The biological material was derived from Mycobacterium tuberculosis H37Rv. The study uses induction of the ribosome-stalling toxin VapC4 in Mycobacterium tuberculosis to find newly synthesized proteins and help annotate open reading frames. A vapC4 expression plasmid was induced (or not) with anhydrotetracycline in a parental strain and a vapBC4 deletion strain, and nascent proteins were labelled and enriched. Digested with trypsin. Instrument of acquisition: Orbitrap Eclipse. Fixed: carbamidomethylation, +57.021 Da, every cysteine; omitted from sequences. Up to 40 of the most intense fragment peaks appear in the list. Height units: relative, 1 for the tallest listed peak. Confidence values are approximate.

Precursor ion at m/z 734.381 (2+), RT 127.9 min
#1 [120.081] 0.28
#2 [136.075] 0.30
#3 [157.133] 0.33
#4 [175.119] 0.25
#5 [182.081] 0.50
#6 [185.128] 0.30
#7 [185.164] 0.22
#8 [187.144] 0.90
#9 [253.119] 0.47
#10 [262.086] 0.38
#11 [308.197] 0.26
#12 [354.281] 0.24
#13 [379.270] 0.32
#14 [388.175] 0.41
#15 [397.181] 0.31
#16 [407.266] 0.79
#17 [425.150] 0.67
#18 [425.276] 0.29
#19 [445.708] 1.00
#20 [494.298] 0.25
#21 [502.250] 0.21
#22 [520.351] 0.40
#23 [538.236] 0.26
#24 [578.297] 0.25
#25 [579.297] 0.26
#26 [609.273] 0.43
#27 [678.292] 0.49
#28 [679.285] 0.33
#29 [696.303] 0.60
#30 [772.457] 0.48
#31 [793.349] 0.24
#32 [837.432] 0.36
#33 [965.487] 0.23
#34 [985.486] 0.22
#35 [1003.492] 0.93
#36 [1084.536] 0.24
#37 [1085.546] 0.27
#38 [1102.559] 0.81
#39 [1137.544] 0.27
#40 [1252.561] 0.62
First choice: M(ox)NYLASPPLVIAY (99%)
Modified residues: oxidation on M1
Chemical formula: C69H106N14O19S
Share of listed intensity explained: 54%
From protein: Aconitate hydratase A (acn, O53166)
Precursor neutral mass: 1466.747 Da
Specificity: one end was not made by the enzyme
Order taken from the database: M1-N2, P8-L9
Fragment assignments:
mz,ion
136.075,imm. Y
157.133,LA-CO internal
182.081,y1
185.128,LA internal
253.119,y2
262.086,b2
308.197,PPL internal
407.266,PPLV internal
425.150,b3
520.351,PPLVI internal
538.236,b4
609.273,b5
678.292,b6-H2O
696.303,b6
772.457,y7
793.349,b7
985.486,b9-H2O
1003.492,b9
1102.559,b10